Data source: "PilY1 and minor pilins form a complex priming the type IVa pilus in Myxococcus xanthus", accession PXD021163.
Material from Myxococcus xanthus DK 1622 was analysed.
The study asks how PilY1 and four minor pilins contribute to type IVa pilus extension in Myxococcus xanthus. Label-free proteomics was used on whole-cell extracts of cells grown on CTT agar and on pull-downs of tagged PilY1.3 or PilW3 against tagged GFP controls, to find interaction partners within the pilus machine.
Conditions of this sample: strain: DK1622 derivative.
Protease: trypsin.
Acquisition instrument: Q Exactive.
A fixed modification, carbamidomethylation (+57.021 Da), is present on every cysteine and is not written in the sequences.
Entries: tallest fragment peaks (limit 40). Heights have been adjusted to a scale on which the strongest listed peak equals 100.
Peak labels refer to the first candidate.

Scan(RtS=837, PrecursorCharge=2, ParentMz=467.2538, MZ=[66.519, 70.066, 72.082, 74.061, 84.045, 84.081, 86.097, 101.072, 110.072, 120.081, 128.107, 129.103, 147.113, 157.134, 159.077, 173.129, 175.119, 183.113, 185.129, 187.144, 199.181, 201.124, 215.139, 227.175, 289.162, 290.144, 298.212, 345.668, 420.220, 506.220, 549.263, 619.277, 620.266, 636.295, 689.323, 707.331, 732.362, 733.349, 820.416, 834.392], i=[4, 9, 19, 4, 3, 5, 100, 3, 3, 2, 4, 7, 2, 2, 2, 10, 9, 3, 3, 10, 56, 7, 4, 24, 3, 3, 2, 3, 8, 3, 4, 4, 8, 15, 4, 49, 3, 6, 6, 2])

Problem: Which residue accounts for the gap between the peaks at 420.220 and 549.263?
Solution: gap=129.043; residue=glutamate (E); residue mass=129.043

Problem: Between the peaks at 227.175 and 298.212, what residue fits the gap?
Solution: Measured gap 71.037 versus residue mass 71.037: a match to alanine (A).

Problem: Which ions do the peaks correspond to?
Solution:
86.097: imm. L/I
199.181: a2
707.331: y7
227.175: b2
636.295: y6
175.119: y1
420.220: y4
820.416: y8
74.061: imm. T
549.263: y5
689.323: y7-H2O
185.129: internal LA
84.045: imm. E-H2O
157.134: internal LA-CO
159.077: internal AS
298.212: b3

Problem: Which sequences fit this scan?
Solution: LLASETGSR
Certainty: 99%

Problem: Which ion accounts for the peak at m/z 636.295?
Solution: The identity of the m/z 636.295 peak is y6: the last 6 residues (SETGSR), charge 1+.

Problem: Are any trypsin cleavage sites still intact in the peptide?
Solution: Missed cleavages: none.